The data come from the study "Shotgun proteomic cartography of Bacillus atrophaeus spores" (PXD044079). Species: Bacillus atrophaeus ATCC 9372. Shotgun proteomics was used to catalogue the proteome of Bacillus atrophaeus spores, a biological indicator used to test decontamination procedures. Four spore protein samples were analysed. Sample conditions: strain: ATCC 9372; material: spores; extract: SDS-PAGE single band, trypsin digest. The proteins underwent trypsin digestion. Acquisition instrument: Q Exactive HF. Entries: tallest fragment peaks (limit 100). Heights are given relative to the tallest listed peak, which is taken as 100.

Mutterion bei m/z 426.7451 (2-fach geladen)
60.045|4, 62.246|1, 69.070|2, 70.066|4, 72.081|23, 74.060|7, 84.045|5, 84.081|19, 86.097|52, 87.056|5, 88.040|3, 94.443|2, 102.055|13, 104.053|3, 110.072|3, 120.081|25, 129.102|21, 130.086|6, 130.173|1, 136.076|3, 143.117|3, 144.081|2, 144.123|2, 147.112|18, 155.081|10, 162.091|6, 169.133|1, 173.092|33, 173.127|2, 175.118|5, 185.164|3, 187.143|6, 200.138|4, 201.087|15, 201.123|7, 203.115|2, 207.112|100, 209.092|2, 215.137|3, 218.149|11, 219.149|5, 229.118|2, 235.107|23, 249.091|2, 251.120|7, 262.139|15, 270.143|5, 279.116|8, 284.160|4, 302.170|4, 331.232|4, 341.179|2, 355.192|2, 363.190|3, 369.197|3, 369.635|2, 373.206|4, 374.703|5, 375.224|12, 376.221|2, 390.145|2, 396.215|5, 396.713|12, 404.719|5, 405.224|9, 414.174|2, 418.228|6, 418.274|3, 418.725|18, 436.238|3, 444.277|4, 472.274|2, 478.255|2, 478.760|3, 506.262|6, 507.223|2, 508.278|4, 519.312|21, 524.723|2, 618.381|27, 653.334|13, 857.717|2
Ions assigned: {"207.11": "a2", "86.10": "imm. L/I", "618.38": "y6", "120.08": "imm. F", "235.11": "b2", "72.08": "imm. V", "519.31": "y5", "129.10": "y1-H2O", "84.08": "imm. K-NH3", "147.11": "y1", "218.15": "y2", "74.06": "imm. T", "201.12": "y2-NH3", "130.09": "y1-NH3", "418.23": "precursor-NH3 2+", "373.21": "internal TSLA", "284.16": "internal TSL-H2O", "60.05": "a1", "302.17": "internal TSL", "331.23": "y3", "200.14": "y2-H2O"}
Candidate: SFVTSLAK 0.99
Modified residues: none
Molecular formula: C39H65N9O12
Theoretical neutral mass: 851.4753 Da
Precursor mass error: +0.4 ppm
Backbone bonds with an ion: 5 of 7
Protein's organism: Bacillus atrophaeus
Measured neutral mass: 851.476 Da